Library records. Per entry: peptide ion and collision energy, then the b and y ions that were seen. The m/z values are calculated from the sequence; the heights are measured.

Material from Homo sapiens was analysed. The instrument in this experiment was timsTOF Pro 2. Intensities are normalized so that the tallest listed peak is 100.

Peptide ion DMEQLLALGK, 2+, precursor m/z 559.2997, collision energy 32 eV
317.218: 87 (y3+)
388.255: 93 (y4+)
614.424: 100 (y6+)
617.260: 46 (b5+)
742.482: 80 (y7+)
871.525: 53 (y8+)

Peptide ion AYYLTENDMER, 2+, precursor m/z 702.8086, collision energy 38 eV
398.171: 100 (b3+)
435.202: 77 (y3+)
550.229: 52 (y4+)
612.303: 89 (b5+)
664.272: 50 (y5+)
793.315: 72 (y6+)
894.362: 87 (y7+)
1007.446: 25 (y8+)
1170.510: 19 (y9+)

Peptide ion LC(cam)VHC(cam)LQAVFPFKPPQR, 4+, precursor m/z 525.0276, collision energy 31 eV
400.230: 52 (y3+)
456.215: 94 (b7++)
491.733: 45 (b8++)
497.283: 98 (y4+)
508.787: 75 (y8++)
510.249: 72 (b4+)
593.840: 77 (y10++)
625.378: 69 (y5+)
670.280: 60 (b5+)
772.446: 100 (y6+)
783.364: 89 (b6+)
869.499: 75 (y7+)
982.460: 50 (b8+)
1081.528: 30 (b9+)

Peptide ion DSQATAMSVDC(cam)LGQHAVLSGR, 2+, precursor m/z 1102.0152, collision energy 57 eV
319.172: 87 (y3+)
402.162: 59 (b4+)
432.257: 57 (y4+)
503.210: 68 (b5+)
531.325: 80 (y5+)
574.247: 68 (b6+)
602.362: 74 (y6+)
705.287: 54 (b7+)
739.421: 41 (y7+)
891.388: 100 (b9+)
924.501: 48 (y9+)
1037.585: 53 (y10+)
1197.616: 61 (y11+)
1312.643: 85 (y12+)
1411.711: 56 (y13+)

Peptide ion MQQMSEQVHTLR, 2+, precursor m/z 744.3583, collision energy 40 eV
260.106: 39 (b2+)
288.203: 20 (y2+)
388.165: 76 (b3+)
389.251: 43 (y3+)
519.205: 36 (b4+)
526.310: 61 (y4+)
606.237: 24 (b5+)
625.378: 69 (y5+)
735.280: 15 (b6+)
753.437: 67 (y6+)
863.339: 17 (b7+)
882.479: 32 (y7+)
962.407: 24 (b8+)
969.511: 100 (y8+)
1099.466: 9 (b9+)
1100.552: 45 (y9+)
1228.610: 36 (y10+)

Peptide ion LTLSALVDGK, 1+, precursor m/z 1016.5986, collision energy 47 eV
319.161: 63 (y3+)
418.230: 53 (y4+)
531.314: 33 (y5+)
599.376: 74 (b6+)
602.351: 72 (y6+)
689.383: 34 (y7+)
698.445: 100 (b7+)
802.467: 35 (y8+)
813.472: 46 (b8+)
870.493: 40 (b9+)

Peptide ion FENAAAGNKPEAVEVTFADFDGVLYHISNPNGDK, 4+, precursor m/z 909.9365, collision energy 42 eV
262.140: 36 (y2+)
277.118: 55 (b2+)
319.161: 82 (y3+)
391.161: 48 (b3+)
462.198: 39 (b4+)
491.241: 59 (y9++)
530.257: 56 (y5+)
533.235: 58 (b5+)
572.773: 41 (y10++)
600.786: 60 (b12++)
604.273: 42 (b6+)
644.300: 28 (y6+)
661.294: 4 (b7+)
707.360: 41 (y13++)
714.841: 40 (b14++)
731.332: 40 (y7+)
764.376: 40 (b15++)
764.873: 47 (y14++)
838.407: 40 (y15++)
844.416: 16 (y8+)
895.921: 50 (y16++)
903.432: 29 (b9+)
931.439: 100 (y17++)
981.466: 42 (b19++)
981.475: 39 (y9+)
1004.974: 47 (y18++)
1055.497: 38 (y19++)
1105.032: 36 (y20++)
1112.513: 30 (b21++)
1144.538: 50 (y10+)
1200.564: 31 (b12+)
1257.622: 19 (y11+)
1299.633: 19 (b13+)
1413.712: 13 (y13+)
1428.675: 28 (b14+)
1628.792: 44 (b16+)
1675.807: 15 (y15+)

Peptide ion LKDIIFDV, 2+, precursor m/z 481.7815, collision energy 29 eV
233.113: 55 (y2+)
357.213: 78 (b3+)
380.182: 48 (y3+)
470.297: 32 (b4+)
583.381: 47 (b5+)
730.450: 29 (b6+)
845.477: 100 (b7+)
849.472: 33 (y7+)

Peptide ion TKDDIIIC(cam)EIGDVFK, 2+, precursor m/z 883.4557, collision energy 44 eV
345.177: 48 (b3+)
393.250: 18 (y3+)
460.204: 29 (b4+)
565.298: 37 (y5+)
573.288: 43 (b5+)
678.382: 100 (y6+)
686.372: 60 (b6+)
799.456: 17 (b7+)
807.425: 9 (y7+)
967.455: 45 (y8+)
1080.539: 39 (y9+)
1193.623: 34 (y10+)

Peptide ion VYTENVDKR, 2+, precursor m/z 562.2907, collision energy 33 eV
303.214: 52 (y2+)
418.241: 67 (y3+)
631.352: 90 (y5+)
760.395: 94 (y6+)
861.442: 100 (y7+)
1024.506: 36 (y8+)